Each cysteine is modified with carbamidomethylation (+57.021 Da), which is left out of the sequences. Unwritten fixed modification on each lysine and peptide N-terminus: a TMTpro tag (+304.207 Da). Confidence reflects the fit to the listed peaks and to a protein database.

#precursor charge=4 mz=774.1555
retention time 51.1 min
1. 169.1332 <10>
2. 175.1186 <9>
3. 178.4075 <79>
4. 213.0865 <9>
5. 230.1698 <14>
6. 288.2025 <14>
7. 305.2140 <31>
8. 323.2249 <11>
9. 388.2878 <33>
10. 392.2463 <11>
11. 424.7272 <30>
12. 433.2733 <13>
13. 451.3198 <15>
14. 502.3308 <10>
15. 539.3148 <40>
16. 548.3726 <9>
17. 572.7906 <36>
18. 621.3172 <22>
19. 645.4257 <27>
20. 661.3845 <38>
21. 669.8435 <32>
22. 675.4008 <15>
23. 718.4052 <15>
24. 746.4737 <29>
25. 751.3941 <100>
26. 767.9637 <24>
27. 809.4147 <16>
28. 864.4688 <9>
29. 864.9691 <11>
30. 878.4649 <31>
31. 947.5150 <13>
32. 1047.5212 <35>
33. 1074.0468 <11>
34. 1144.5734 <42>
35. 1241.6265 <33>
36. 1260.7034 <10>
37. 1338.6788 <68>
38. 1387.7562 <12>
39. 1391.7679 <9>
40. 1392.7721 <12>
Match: SFPDPVTDCKPPPPAQEFQTAR
Reliability: 90%
Calculated monoisotopic mass: 3092.5887 Da
Intensity explained: 54%
Backbone bonds with an ion: 9 of 21
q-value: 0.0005
Protein's organism: Homo sapiens
Precursor neutral mass: 3092.593 Da
Peak assignments: 175.1186 = y1, 213.0865 = int(PD), 305.2140 = tag ion, 392.2463 = b1, 539.3148 = b2, 572.7906 = y10²⁺, 621.3172 = y11²⁺, 669.8435 = y12²⁺, 751.3941 = b4, 809.4147 = int(TDCK), 878.4649 = b10²⁺, 947.5150 = b6, 1047.5212 = y9, 1074.0468 = y16²⁺, 1144.5734 = y10, 1241.6265 = y11, 1338.6788 = y12

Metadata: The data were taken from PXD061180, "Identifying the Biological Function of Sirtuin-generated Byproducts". organism=Homo sapiens. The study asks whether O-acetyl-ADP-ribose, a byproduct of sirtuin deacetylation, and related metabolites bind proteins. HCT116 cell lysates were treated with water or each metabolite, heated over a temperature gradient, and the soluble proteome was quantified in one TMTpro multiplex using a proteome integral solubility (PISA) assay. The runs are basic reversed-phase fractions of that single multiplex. Recorded for this sample: strain: HCT116; material: cell lysate; extract: soluble fraction after 48-58 °C heat gradient; multiplexed treatments: water control, O-acetyl-ADP-ribose, ADP-ribose, nicotinamide, NAD, AMP (1 mM each). Protein cleavage by trypsin. Spectra from Orbitrap Fusion Lumos, fragmentation method HCD.